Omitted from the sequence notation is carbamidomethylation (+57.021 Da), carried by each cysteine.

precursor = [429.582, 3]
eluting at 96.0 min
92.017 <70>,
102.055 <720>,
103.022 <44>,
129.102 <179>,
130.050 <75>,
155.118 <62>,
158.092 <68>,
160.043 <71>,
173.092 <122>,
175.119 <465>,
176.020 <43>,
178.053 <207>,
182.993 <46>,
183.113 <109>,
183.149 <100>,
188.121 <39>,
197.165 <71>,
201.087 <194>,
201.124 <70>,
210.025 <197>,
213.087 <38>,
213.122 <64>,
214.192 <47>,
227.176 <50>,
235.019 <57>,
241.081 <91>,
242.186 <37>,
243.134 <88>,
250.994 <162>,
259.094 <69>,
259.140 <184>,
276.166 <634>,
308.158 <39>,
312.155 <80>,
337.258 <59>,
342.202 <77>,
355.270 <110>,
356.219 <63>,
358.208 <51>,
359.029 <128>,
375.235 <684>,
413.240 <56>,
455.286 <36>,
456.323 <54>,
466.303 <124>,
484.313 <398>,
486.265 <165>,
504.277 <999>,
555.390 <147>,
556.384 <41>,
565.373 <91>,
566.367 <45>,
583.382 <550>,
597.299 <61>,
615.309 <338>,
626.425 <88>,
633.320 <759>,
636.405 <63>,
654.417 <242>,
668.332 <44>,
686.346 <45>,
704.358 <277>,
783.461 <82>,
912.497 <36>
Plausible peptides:
1. KLLEVAEEVTR 99%
Formula: C56H99N15O19; Cleavages seen: 9 of 10; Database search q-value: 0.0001; Source protein: RNA polymerase II transcriptional coactivator (Ssb-c31a, Q9VLR5); Position in protein: 96-106; Protein's organism: Drosophila melanogaster
Identified fragments: imm. E 102.055, y1-NH3 158.092, internal AE-CO 173.092, y1 175.119, internal VT-H2O 183.113, y3++ 188.121, internal AE 201.087, internal VT 201.124, a2 214.192, internal LL 227.176, internal EE-H2O 241.081, b2 242.186, internal LE 243.134, internal EE 259.094, y2-NH3 259.140, y2 276.166, y5-H2O++ 308.158, b3-H2O 337.258, internal LEV 342.202, b3 355.270, internal LLE 356.219, y3-NH3 358.208, y3 375.235, internal LEVA 413.240, internal LLEV 455.286, b4-H2O 466.303, b4 484.313, y4-H2O 486.265, y4 504.277, a5 555.390, b5-H2O 565.373, b5 583.382, y5-H2O 615.309, a6 626.425, y5 633.320, b6-H2O 636.405, b6 654.417, y6-H2O 686.346, y6 704.358, b7 783.461, b8 912.497

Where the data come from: Source organism: Drosophila melanogaster. The sample: material: whole adult flies; extract: anti-GFP immunoprecipitate. Digested with trypsin. The mass spectrometer used for acquisition was Q Exactive.